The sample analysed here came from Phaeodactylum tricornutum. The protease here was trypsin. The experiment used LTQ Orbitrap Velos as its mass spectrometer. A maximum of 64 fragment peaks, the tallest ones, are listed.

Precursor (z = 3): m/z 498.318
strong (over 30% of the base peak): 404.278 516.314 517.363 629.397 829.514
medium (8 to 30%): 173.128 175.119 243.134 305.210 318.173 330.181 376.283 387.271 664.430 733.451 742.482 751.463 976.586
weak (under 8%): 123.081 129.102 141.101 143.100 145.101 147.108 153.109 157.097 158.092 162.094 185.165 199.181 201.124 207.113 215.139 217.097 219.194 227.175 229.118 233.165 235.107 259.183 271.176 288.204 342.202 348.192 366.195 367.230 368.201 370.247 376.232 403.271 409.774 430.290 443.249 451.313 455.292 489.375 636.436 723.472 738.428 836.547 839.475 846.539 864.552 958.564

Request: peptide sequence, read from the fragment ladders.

A precursor at m/z 498.318 with charge 3+ means a neutral mass of 1491.932 Da.

The y-ion series, read from the C-terminus, with a start of 19.018 (water plus a proton):
y1 175.119: +156.101 = R
y2 288.204: +113.085 = L/I
y3 387.271: +99.067 = V
y4 516.314: +129.043 = E
y5 629.397: +113.083 = L/I
y6 742.482: +113.085 = L/I
y7 829.514: +87.032 = S
y8 976.586: +147.072 = F
Mass difference, last y ion to MH+: 516.35 = perhaps L/I + V, after taking off the terminal +304.21 (order unknown)

b series, N-terminal end first, starting from the mass of a proton (1.007):
b1 404.278: +403.271 = V with the terminal +304.21
b2 517.363: +113.085 = L/I
b3 664.430: +147.067 = F
b4 751.463: +87.033 = S
b5 864.552: +113.089 = L/I

The peptide matched here is [iTRAQ8plex]-VIFSILEVIR; its mass is calculated as 1491.933 Da. The ladders do not distinguish L from I.

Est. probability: 0.99
Labelled peaks: y1 at 175.119, y2 at 288.204, y3 at 387.271, y4 at 516.314, y5 at 629.397, y6 at 742.482, y7 at 829.514, y8 at 976.586, b1 at 404.278, b2 at 517.363, b3 at 664.430, b4 at 751.463, b5 at 864.552, y1-NH3 at 158.092, y2-NH3 at 271.176, y3-NH3 at 370.247, y8-H2O at 958.564, b4-H2O at 733.451, b5-H2O at 846.539, a1 at 376.283, a2 at 489.375, a3 at 636.436, a4 at 723.472, int(SI-CO) at 173.128, int(IL-CO) at 199.181, int(SI) at 201.124, int(FS-CO) at 207.113, int(LE-CO) at 215.139, int(FS-H2O) at 217.097, int(IL) at 227.175, int(EV) at 229.118, int(FS) at 235.107, int(LE) at 243.134, int(IFS-H2O) at 330.181, int(LEV) at 342.202, int(IFS) at 348.192, int(SILE) at 443.249, cleaved tag at 305.210